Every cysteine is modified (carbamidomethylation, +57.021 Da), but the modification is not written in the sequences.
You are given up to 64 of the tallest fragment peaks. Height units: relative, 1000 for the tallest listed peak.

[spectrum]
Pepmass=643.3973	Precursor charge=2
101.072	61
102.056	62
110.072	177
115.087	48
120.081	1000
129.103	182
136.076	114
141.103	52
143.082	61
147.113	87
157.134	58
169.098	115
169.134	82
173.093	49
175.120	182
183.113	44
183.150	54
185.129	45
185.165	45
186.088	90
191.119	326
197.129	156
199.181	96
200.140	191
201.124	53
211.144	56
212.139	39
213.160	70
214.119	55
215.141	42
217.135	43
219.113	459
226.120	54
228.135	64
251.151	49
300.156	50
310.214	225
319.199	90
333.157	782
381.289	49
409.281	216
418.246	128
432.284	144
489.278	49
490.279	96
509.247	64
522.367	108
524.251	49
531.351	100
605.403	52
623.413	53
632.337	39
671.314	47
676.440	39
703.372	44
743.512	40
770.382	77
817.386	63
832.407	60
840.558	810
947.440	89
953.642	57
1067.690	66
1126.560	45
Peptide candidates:
1. FANLPVIVLTAK [very strong]
Modified residues: none; Monoisotopic mass: 1284.7806 Da; Intensity explained: 70%; Bonds covered: 8 of 11; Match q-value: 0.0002; Protein: histidine kinase (barA2, A0ABY3Z8S2); Species: Streptomyces rimosus; Measured neutral mass: 1284.780 Da; Order not fixed by the main ion series: F1-A2, V6-I7, T10-A11
Fragment ions:
* 147.113 = y1
* 319.199 = y3
* 432.284 = y4
* 531.351 = y5
* 743.512 = y7
* 840.558 = y8
* 953.642 = y9
* 1067.690 = y10
* 219.113 = b2
* 333.157 = b3
* 129.103 = y1-H2O
* 200.140 = y2-H2O
* 201.124 = y2-NH3
* 191.119 = a2
* 169.134 = int PV-CO
* 173.093 = int TA
* 183.150 = int LP-CO
* 185.165 = int VI-CO
* 186.088 = int AN
* 197.129 = int PV
* 211.144 = int LP
* 213.160 = int VI
* 215.141 = int LT
* 228.135 = int NL
* 310.214 = int LPV
* 409.281 = int PVIV
* 522.367 = int PVIVL
* 623.413 = int PVIVLT
* 120.081 = immonium F

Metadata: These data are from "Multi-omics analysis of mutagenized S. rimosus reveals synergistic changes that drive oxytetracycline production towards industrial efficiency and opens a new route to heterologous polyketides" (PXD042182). Sample source (organism): Streptomyces rimosus subsp. rimosus. Recorded for this sample: material: cells. Protease for the digest: trypsin. MS used: Q Exactive HF. Fragments with a clear isotope pattern were recalculated as singly charged ions.